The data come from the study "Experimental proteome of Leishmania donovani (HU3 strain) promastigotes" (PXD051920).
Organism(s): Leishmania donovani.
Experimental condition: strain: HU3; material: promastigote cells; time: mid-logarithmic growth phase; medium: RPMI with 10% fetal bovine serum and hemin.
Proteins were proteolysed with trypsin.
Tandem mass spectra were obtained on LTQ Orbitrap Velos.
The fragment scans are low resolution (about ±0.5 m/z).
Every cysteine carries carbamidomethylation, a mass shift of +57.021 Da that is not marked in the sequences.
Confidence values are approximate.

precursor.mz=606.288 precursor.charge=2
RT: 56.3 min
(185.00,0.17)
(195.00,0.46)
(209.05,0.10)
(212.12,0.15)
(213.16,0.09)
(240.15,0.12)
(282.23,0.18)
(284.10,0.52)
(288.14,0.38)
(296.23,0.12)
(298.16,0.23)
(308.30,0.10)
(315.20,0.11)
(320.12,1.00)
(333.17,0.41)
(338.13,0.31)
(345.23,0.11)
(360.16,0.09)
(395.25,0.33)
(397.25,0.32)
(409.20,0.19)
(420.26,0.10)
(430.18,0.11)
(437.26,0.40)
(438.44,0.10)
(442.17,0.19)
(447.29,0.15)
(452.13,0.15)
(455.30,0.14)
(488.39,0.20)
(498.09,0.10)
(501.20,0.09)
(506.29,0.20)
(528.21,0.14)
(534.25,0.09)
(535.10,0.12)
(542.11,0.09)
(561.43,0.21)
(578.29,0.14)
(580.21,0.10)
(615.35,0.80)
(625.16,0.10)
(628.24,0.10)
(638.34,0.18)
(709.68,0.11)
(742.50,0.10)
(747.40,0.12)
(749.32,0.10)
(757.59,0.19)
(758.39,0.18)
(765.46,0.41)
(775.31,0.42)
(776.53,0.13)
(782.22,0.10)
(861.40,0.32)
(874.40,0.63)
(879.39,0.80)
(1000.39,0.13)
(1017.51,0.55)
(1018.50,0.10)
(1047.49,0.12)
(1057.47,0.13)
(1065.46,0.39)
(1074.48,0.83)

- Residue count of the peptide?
  10 residues.

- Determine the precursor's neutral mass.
  1210.561 Da. Working: subtract the proton mass 1.00728 from the m/z, then multiply by 2.

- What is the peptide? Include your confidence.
  HGE(me)VCPANWK
Match probability: 0.90
Alternatives: n/a

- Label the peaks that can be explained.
  b2 at 195.00 | y5 2+ at 308.30 | y2-H2O at 315.20 | b3-H2O at 320.12 | y2 at 333.17 | b3 at 338.13 | a4 at 409.20 | y3-NH3 at 430.18 | b4 at 437.26 | b4 13C at 438.44 | y3 at 447.29 | y4-NH3 at 501.20 | y5 at 615.35 | b7-H2O at 747.40 | b7 at 765.46 | y6 at 775.31 | b8-H2O at 861.40 | y7 at 874.40 | b8 at 879.39 | y8 at 1017.51 | y8 13C at 1018.50 | b9-H2O at 1047.49 | y9-NH3 at 1057.47 | b9 at 1065.46 | y9 at 1074.48

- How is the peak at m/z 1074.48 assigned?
  m/z 1074.48 represents y9, namely the last 9 residues (GEVCPANWK), charge 1+.